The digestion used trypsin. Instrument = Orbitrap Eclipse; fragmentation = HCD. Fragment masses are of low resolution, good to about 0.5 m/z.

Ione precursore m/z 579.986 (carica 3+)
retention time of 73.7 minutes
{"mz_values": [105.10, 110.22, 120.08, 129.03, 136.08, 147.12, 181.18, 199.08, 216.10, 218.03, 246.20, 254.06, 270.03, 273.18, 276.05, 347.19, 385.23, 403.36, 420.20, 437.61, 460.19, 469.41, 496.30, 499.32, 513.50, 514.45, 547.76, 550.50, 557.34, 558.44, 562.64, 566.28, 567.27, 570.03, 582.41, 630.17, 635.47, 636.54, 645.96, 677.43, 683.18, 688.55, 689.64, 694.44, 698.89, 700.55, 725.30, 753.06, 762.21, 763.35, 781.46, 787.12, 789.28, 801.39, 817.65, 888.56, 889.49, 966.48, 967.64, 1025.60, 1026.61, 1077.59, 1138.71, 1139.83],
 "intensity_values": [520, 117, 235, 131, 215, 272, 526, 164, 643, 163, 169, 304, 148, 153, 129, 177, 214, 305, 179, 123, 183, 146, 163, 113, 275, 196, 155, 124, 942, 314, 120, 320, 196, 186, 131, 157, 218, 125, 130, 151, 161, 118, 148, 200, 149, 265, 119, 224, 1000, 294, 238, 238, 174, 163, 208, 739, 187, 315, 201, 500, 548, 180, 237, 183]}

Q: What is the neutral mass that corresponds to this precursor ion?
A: The value is 1736.936 Da, the product of (m/z − 1.00728) and 3.

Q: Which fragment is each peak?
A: y14 2+ at 762.21, y5 at 557.34, y8 at 888.56, b2 at 216.10, y9 at 1025.60, y5 isotope at 558.44, y9 2+ at 513.50, y1 at 147.12, y10 at 1138.71, y14-H2O 2+ at 753.06, y8 isotope at 889.49, y10 2+ at 570.03, y10 isotope at 1139.83, y3 at 347.19, y2 at 246.20, b2-NH3 at 199.08, y7 at 801.39, y12 2+ at 683.18, b3 at 273.18, b9 2+ at 469.41, b11-H2O 2+ or b6-H2O at 582.41, immonium H at 110.22

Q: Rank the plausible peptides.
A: SQGTLIIHSEDPLTVK
Confidence: 99%

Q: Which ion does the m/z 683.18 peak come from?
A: The peak at m/z 683.18 comes from y12 2+, that is, the last 12 residues (LIIHSEDPLTVK), charge 2+.

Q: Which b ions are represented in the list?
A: b2, b3 and b9.